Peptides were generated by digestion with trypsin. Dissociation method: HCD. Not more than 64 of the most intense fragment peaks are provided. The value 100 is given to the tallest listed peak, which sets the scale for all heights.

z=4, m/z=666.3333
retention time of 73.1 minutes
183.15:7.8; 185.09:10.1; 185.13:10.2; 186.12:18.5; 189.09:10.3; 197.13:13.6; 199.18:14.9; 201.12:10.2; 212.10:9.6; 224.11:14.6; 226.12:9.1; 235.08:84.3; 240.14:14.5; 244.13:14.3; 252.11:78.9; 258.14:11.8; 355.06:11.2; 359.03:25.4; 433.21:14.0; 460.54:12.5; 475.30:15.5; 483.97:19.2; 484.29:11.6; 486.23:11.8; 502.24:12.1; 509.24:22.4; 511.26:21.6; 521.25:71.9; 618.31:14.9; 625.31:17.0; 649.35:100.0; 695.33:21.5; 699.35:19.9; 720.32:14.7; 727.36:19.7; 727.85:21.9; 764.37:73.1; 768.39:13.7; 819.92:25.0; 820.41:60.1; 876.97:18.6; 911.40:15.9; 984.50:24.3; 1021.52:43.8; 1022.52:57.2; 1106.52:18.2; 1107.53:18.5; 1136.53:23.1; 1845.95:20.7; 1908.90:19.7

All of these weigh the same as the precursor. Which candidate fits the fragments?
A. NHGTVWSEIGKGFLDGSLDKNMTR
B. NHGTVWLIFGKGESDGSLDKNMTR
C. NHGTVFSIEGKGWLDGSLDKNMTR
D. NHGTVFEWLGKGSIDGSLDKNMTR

Answer: A
Ion matches (b and y): 14 for A, 10 for B, 9 for C and 9 for D.

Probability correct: 99%
Assigned peaks:
ion	m/z
y4	521.25
y5	649.35
y6	764.37
y9	1021.52
y9^2	511.26
y10	1136.53
y11^2	625.31
y13^2	727.36
y15^2	819.92
y18^2	984.50
b2	252.11
b5	509.24
b6	695.33
b8	911.40
b2-17	235.08
a2	224.11
internal-GK	186.12
internal-TV	201.12
internal-GTV-18	240.14
internal-DK	244.13
internal-GTV	258.14
internal-GFLD	433.21